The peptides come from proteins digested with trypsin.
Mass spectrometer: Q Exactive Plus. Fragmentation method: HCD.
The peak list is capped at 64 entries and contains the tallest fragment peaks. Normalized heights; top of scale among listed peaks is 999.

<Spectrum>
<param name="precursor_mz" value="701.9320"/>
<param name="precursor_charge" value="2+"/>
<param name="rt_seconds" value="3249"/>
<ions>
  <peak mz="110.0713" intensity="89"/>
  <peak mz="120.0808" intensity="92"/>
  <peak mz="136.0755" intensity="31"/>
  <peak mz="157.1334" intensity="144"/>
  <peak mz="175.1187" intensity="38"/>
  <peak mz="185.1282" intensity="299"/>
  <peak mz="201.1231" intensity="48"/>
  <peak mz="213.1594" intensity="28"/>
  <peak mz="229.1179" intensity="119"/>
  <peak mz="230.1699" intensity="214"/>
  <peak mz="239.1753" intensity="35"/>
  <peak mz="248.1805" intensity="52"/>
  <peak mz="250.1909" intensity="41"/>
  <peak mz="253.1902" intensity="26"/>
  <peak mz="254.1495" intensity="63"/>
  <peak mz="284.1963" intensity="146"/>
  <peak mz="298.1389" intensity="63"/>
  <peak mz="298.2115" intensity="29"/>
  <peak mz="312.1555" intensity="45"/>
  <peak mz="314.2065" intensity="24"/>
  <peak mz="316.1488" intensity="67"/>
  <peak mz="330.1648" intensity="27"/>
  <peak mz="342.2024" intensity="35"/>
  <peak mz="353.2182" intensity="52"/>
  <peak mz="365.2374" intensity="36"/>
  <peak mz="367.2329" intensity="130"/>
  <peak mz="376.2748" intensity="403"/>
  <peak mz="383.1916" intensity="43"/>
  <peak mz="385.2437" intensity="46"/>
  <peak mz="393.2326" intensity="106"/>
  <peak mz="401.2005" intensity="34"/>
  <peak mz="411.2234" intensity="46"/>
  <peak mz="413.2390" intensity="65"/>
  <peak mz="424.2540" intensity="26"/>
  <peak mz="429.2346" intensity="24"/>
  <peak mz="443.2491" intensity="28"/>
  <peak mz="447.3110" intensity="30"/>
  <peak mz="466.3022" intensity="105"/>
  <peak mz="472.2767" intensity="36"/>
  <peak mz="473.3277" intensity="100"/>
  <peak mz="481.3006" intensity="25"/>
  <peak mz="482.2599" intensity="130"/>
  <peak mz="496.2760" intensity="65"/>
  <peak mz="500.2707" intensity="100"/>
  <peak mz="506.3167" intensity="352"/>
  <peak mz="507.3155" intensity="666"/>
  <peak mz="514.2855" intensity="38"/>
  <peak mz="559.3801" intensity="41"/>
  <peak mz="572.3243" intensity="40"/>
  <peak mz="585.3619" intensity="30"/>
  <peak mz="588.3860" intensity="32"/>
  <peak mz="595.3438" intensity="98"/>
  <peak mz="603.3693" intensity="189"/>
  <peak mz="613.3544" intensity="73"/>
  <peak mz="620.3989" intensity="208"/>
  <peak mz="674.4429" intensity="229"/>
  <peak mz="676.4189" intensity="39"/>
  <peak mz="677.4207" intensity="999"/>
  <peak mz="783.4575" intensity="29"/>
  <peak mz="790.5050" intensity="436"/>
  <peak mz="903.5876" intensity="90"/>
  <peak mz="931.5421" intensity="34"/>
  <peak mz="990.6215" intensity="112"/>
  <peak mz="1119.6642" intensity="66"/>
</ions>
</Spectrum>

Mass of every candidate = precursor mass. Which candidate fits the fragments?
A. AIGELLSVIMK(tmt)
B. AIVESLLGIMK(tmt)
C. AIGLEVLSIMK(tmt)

Answer: B
b and y ions that find a matching peak: 5 for A, 14 for B and 5 for C.

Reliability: 0.99
Ions assigned:
157.1334 → a2
185.1282 → b2
201.1231 → internal-SL
213.1594 → internal-IV
229.1179 → internal-VE
230.1699 → cleaved tag
284.1963 → b3
298.1389 → internal-VES-H2O
312.1555 → internal-ESL-H2O
314.2065 → internal-SLL
316.1488 → internal-VES
330.1648 → internal-ESL
342.2024 → internal-IVE
376.2748 → y1
385.2437 → a4
413.2390 → b4
429.2346 → internal-IVES
443.2491 → internal-ESLL
472.2767 → a5
482.2599 → b5-H2O
500.2707 → b5
507.3155 → y2
585.3619 → a6
595.3438 → b6-H2O
603.3693 → y3-NH3
613.3544 → b6
620.3989 → y3
677.4207 → y4
783.4575 → b8
790.5050 → y5
903.5876 → y6
990.6215 → y7
1119.6642 → y8